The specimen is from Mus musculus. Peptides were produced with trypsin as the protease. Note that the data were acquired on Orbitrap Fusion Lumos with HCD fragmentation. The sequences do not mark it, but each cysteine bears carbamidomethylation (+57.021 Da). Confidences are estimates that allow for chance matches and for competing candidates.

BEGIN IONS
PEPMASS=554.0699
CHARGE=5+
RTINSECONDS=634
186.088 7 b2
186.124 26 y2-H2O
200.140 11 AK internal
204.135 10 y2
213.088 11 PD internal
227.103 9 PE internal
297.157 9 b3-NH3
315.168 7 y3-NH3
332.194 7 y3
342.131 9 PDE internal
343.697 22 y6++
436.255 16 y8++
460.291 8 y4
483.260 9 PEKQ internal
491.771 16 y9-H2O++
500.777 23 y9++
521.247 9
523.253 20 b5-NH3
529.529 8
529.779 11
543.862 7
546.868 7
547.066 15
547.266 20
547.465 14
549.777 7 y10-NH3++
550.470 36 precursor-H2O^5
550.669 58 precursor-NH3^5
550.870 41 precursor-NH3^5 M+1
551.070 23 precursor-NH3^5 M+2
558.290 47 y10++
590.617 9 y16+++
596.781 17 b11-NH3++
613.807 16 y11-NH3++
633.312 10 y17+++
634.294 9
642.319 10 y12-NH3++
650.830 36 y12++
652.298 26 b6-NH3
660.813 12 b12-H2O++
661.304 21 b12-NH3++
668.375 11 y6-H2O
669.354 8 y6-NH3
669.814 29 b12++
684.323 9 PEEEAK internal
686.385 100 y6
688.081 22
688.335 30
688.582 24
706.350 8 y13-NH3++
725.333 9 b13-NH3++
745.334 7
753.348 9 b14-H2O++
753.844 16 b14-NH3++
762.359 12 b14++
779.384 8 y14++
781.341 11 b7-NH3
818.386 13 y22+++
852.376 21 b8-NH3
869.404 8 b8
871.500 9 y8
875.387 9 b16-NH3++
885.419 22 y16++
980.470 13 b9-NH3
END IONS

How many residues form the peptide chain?
Residues: 25.

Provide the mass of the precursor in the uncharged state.
2765.313 Da, where the mass equals 5 times (m/z − 1.00728).

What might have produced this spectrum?
QGKPEEEAKPDEQGQDEGKPEKQGK
Confidence in the match: 99%